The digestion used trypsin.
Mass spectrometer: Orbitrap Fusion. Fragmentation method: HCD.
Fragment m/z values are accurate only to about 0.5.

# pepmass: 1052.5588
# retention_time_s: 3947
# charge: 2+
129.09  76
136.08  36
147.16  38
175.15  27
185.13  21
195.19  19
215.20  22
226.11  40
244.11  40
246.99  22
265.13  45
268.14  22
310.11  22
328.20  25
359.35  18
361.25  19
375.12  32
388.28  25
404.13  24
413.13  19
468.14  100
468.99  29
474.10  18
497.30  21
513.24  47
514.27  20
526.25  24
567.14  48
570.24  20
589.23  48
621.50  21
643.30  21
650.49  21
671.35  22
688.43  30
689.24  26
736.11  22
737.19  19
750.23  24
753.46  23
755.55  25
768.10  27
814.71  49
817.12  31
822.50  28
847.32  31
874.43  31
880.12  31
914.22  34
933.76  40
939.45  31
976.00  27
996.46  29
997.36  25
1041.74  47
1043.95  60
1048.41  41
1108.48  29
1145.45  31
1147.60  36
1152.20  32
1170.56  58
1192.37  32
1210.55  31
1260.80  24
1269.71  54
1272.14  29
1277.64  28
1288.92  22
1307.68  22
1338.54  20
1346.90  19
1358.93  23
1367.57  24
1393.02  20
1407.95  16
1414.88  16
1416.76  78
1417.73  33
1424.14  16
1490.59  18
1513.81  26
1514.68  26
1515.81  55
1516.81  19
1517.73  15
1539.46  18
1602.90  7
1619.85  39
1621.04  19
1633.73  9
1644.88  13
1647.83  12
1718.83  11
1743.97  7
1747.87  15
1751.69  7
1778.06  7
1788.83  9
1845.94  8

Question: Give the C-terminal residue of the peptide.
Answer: Residue: lysine (K).

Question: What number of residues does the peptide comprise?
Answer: 18 amino acid residues.

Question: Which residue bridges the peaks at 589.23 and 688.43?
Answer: The difference is 99.20, which corresponds to valine (V), residue mass 99.07.

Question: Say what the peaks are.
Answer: 129.09 -> y1-H2O | 147.16 -> y1 | 215.20 -> b2 | 328.20 -> b3-H2O | 361.25 -> y3 | 589.23 -> b5 | 671.35 -> b6-NH3 | 688.43 -> b6 | 880.12 -> y15++ | 996.46 -> y17++ | 1041.74 -> y9 | 1170.56 -> y10 | 1269.71 -> y11 | 1416.76 -> y12 | 1417.73 -> y12 13C | 1515.81 -> y13 | 1516.81 -> y13 13C | 1644.88 -> y14 | 1743.97 -> b15

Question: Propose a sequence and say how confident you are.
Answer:
1. LTMNEVFVEGRPQLETLK (0.99)